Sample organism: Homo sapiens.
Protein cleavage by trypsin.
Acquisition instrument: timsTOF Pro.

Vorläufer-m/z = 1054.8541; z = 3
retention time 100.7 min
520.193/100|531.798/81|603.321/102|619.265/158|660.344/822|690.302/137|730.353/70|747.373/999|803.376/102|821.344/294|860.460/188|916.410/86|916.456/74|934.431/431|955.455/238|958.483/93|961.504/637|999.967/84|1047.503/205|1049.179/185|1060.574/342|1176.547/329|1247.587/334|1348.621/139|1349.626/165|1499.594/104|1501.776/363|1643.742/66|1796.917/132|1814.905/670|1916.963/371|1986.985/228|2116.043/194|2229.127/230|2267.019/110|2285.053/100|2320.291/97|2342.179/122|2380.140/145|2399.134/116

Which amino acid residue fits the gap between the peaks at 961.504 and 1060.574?
The residue matching the gap of 99.070 is valine (V), residue mass 99.068.

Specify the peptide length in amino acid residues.
A total of 30 residues.

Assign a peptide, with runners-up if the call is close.
MGMEAVMALLEATPDTPAC(pam)VVTLSGNQSVR
ID confidence: 99%
Other possibilities: nothing close

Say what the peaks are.
747.373 is y7, 660.344 is y6, 1814.905 is y17, 961.504 is y9, 934.431 is b9, 1501.776 is y14, 1060.574 is y10, 1247.587 is b12, 1176.547 is b11, 821.344 is b8, 2229.127 is y21, 1986.985 is y19, 1047.503 is b10, 2116.043 is y20, 860.460 is y8, 1049.179 is parent-NH3+++, 1349.626 is b13 isotope, 619.265 is b6, 1348.621 is b13, 1796.917 is y17-H2O, 2342.179 is y22, 603.321 is y5, 2285.053 is b22-H2O, 520.193 is b5, 958.483 is y18++, 916.410 is b9-H2O, 730.353 is y7-NH3, 1643.742 is b16-H2O

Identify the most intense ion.
Assignment for m/z 747.373: y7, i.e. the last 7 residues (SGNQSVR), charge 1+.

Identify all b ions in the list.
b5, b6, b8, b9, b10, b11, b12 and b13.

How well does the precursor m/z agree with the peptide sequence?
m/z calculated: 1054.8482. Resulting error: +5.5 ppm.

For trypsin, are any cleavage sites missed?
Count: 0.